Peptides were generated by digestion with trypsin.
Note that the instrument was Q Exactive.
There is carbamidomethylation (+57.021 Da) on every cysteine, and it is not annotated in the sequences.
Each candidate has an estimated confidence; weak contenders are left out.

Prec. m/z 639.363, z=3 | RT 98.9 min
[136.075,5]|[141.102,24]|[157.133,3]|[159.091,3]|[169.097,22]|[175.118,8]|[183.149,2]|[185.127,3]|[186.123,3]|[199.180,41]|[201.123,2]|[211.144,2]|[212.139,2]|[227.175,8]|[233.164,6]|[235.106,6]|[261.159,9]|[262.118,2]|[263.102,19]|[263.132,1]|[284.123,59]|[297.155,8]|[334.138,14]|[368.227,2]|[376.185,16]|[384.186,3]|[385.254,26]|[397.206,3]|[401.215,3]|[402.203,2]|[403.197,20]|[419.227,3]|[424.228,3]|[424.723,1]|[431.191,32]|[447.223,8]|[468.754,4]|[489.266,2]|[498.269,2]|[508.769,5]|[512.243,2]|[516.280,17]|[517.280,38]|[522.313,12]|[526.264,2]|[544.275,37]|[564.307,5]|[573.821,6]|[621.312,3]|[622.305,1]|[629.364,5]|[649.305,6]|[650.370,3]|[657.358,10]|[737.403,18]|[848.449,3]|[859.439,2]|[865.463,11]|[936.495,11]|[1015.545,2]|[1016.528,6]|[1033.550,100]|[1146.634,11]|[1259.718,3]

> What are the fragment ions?
y1 +R 175.12
y3 +PI 385.25
y4 +H 522.31
y5 +Q 650.37
y6 +S 737.40
y7 +Q 865.46
y8 +A 936.50
y8 2+ 468.75
y9 +P 1033.55
y9 2+ 517.28
y10 +I 1146.63
y10 2+ 573.82
y11 +L 1259.72
b2 +LI 227.18
b6 657.36
y3-NH3 368.23
y7-H2O 2+ 424.23
y7-NH3 2+ 424.72
y9-H2O 1015.55
y9-NH3 1016.53
y9-NH3 2+ 508.77
a2 199.18
a6 629.36
PA-CO internal 141.10
PA internal 169.10
IP-CO internal 183.15
IP internal 211.14
FL-CO internal 233.16
DF-CO internal 235.11
FL internal 261.16
DF internal 263.10
PAD internal 284.12
PAQ internal 297.16
ADF internal 334.14
DFL internal 376.19
PAQS internal 384.19
IPAD internal 397.21
PADF internal 431.19
ADFL internal 447.22
DFLI internal 489.27
PAQSQ internal 512.24
PADFL internal 544.28
PAQSQH internal 649.31

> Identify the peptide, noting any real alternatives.
LIPADFLIPAQSQHPIR
P(correct): 0.99

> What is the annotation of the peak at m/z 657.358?
The annotation at m/z 657.358 is b6, which stands for the first 6 residues (LIPADF), charge 1+.

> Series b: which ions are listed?
b2 and b6.

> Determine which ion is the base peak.
The peak at m/z 1033.550 is y9: the last 9 residues (PAQSQHPIR), charge 1+.